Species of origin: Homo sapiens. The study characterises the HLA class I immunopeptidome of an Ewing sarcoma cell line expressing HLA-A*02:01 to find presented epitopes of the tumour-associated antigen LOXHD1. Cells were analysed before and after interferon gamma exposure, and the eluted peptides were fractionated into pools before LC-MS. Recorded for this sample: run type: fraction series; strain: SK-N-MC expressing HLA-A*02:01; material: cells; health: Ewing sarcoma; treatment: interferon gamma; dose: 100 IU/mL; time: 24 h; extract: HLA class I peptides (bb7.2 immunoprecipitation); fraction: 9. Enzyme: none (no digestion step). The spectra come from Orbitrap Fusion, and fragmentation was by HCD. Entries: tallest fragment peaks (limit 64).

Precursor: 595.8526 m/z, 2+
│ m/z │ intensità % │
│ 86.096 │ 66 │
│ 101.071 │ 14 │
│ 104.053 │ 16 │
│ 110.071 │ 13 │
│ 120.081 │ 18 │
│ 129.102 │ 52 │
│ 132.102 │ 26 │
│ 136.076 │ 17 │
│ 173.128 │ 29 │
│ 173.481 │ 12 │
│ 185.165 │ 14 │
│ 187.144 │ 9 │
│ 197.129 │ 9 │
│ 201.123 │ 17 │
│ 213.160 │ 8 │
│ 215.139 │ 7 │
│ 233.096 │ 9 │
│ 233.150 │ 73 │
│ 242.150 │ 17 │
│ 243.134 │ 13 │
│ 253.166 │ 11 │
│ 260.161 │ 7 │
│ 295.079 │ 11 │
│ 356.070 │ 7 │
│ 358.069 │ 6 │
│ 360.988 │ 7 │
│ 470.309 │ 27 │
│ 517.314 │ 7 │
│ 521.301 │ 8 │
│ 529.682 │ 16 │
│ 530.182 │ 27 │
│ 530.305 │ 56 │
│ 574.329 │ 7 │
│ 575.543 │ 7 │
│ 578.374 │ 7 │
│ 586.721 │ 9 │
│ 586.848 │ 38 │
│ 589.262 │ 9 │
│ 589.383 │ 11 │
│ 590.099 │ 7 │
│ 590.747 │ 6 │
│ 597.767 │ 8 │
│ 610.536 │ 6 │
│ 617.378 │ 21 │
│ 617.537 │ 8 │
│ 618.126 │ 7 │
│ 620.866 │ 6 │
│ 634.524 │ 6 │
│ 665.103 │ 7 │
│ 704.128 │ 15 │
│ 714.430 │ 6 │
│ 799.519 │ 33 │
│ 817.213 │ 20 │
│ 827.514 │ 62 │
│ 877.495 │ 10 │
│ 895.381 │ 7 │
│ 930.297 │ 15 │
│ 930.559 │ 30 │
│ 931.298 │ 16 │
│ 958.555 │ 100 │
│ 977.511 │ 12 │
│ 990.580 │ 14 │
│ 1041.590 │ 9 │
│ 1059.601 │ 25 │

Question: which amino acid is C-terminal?
It is leucine or isoleucine (L/I).

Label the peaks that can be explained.
958.555: b_8
233.150: y_2
86.096: Imm-L/I
827.514: b_7
530.305: b_9(2+)
586.848: parent-18(2+)
799.519: a_7
930.559: a_8
173.128: a_2
470.309: b_4
132.102: y_1
1059.601: b_9
617.378: b_5
120.081: Imm-F
201.123: b_2
104.053: Imm-M
990.580: y_8
589.383: a_5
877.495: y_7
233.096: int(MT)
1041.590: b_9-18
521.301: b_9-18(2+)
574.329: y_5
215.139: y_2-18
714.430: b_6

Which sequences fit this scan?
SLIRFPLMTI
Conf.: 0.99